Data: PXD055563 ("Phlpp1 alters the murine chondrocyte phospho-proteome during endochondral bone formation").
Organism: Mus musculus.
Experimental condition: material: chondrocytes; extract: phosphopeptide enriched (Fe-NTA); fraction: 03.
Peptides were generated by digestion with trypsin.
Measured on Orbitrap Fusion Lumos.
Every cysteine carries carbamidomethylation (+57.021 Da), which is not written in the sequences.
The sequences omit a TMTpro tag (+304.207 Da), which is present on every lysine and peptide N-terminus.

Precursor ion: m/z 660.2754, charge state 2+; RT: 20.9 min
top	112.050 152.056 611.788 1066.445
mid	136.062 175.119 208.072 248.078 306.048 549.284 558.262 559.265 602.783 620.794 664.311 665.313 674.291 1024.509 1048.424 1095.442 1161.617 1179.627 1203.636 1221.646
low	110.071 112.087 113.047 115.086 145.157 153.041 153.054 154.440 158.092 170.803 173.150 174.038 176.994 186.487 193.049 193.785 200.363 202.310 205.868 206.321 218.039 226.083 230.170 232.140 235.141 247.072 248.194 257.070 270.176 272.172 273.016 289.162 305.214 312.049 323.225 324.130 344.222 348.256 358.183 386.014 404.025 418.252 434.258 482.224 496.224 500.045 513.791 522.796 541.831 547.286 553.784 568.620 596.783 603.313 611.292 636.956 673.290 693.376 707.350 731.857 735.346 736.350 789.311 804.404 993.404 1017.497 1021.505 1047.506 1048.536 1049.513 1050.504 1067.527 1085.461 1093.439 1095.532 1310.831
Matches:
1. EDDAES(+79.97)GGR (90%)
Formula: C42[13C]7H80N13[15N]2O25P
Theoretical neutral mass: 1318.5363 Da
Precursor mass error: -0.0 ppm
Intensity explained: 10%
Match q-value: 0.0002
Source protein: Band 4.1-like protein 1 (Epb41l1, Q9Z2H5)
Protein's organism: Mus musculus
Measured neutral mass: 1318.536 Da
Stretches of unproven order: E5-S6
Peak annotations:
112.087 R-NH3 immonium
158.092 y1-NH3
175.119 y1
232.140 y2
289.162 y3
305.214 whole tag
358.183 y4-H3PO4
434.258 b1
549.284 b2
558.262 y6-H3PO4
611.292 prec-H3PO4 2+
664.311 b3
673.290 y7-H3PO4
707.350 a4
735.346 b4